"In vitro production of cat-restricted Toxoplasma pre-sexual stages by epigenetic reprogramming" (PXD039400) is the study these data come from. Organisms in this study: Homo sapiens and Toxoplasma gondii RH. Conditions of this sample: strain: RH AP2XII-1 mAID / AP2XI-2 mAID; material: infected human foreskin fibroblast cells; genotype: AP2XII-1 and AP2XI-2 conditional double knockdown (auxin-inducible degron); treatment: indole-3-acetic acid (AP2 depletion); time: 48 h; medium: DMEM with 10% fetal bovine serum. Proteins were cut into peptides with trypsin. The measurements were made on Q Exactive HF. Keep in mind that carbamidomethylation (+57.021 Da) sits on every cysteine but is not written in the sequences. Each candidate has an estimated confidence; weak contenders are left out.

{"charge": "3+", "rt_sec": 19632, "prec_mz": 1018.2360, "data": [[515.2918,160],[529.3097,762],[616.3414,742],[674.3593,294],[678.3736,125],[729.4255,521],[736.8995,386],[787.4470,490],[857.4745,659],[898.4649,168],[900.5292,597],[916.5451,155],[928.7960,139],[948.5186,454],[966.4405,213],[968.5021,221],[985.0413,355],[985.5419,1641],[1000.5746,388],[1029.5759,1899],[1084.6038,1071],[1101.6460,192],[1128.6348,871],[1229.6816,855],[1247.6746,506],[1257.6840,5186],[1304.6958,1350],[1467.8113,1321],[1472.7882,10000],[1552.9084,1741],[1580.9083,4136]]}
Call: REFLQILEVEPLLPAGYVQQLSPGISR
Probability: 99%
Mass error: +3.4 ppm | Share of listed intensity explained: 95% | Bond coverage: 16 of 26 | Protein's organism: Toxoplasma gondii | Measured neutral mass: 3051.686 Da
Fragment matches:
- 515.2918: b8++
- 529.3097: y5+
- 616.3414: y6+
- 674.3593: b5+
- 729.4255: y7+
- 736.8995: y14++
- 787.4470: b6+
- 857.4745: y8+
- 900.5292: b7+
- 985.0413: b17++
- 985.5419: y9+
- 1029.5759: b8+
- 1084.6038: y10+
- 1128.6348: b9+
- 1229.6816: a10+
- 1247.6746: y11+
- 1257.6840: b10+
- 1304.6958: y12+
- 1467.8113: b12+
- 1472.7882: y14+
- 1552.9084: a13+
- 1580.9083: b13+